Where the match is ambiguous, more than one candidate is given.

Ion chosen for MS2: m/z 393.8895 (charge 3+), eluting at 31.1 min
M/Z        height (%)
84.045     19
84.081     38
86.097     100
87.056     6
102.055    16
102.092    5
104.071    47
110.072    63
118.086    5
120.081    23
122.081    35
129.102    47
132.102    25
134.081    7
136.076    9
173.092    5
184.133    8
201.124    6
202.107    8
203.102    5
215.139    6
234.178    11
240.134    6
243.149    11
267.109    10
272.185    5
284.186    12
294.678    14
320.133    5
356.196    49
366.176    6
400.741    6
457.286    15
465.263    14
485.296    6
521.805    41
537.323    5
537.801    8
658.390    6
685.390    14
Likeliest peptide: HEVLERQRL
How sure: very likely
PTMs: none
Molecular formula: C50H86N18O15
Calculated monoisotopic mass: 1178.6520 Da
Share of listed intensity explained: 41%
Neutral mass: 1178.647 Da
Order not shown by the fragments: E5-R8
Annotated peaks:
- imm. L/I, 86.10
- imm. H, 110.07
- y8²⁺, 521.81
- y1, 132.10
- imm. E-H2O, 84.05
- imm. E, 102.06
- y7²⁺, 457.29
- b2, 267.11
- b4²⁺, 240.13
- b3, 366.18

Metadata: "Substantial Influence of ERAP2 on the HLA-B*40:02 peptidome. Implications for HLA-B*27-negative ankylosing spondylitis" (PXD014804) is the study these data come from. organism=Homo sapiens. Sample conditions: strain: HMy2.C1R transfected with HLA-B*40:02; material: B lymphoblastoid cells; extract: HLA class I-bound peptides (W6/32 immunoaffinity, acid elution). These peptides were analyzed without prior protease digestion. The measurements used Q Exactive as the mass spectrometer and HCD for fragmentation.